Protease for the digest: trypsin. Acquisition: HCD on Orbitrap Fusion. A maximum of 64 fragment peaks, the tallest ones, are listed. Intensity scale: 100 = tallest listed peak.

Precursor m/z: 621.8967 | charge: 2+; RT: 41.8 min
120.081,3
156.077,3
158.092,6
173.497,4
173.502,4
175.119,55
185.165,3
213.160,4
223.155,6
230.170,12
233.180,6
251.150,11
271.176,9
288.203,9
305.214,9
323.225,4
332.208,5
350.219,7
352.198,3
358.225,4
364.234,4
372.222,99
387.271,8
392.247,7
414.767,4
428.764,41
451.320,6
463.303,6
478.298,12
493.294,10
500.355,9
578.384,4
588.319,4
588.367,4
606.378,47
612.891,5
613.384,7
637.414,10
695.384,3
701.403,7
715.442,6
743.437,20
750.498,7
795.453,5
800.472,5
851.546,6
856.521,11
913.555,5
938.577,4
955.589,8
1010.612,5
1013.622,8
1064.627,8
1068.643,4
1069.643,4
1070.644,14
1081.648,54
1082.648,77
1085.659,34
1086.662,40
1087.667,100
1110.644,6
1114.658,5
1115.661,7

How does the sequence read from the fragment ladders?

Given a precursor m/z of 621.8967 and a charge of 2+, the neutral mass equals 1241.779 Da.

y-ion series, C-terminus onward, starting at 19.018 (water plus a proton):
y1 175.119: +156.101 = R
y2 288.203: +113.084 = L/I
y3 387.271: +99.068 = V
y4 500.355: +113.084 = L/I
y5 637.414: +137.059 = H
y6 750.498: +113.084 = L/I
y7 851.546: +101.048 = T
End of the y ladder to MH+: 391.24 = S with the terminal +304.21

b-ion ladder, read starting at the N-terminus, from a single proton (1.007):
b1 392.247: +391.240 = S with the terminal +304.21
b2 493.294: +101.047 = T
b3 606.378: +113.084 = L/I
b4 743.437: +137.059 = H
b5 856.521: +113.084 = L/I
b6 955.589: +99.068 = V
Going from the last b ion to the whole peptide (MH+ minus water): 269.19 = a gap, perhaps L/I + R

It matches (tmtpro)-STLHLVLR, which is 1241.778 Da by calculation. The masses do not tell L from I, so that choice is not read from the ladders.

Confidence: secure
Peaks accounted for: y1+ 175.119, y2+ 288.203, y3+ 387.271, y4+ 500.355, y5+ 637.414, y6+ 750.498, y7+ 851.546, b1+ 392.247, b2+ 493.294, b3+ 606.378, b4+ 743.437, b4++ 372.222, b5+ 856.521, b5++ 428.764, b6+ 955.589, b6++ 478.298, y1-NH3+ 158.092, y2-NH3+ 271.176, b3-H2O+ 588.367, a3+ 578.384, a4+ 715.442, parent-H2O++ 612.891, parent-NH3++ 613.384, LV-CO internal 185.165, LV internal 213.160, LH-CO internal 223.155, LH internal 251.150, HLV internal 350.219, TLH internal 352.198, LHL internal 364.234, LHLV internal 463.303, intact tag 305.214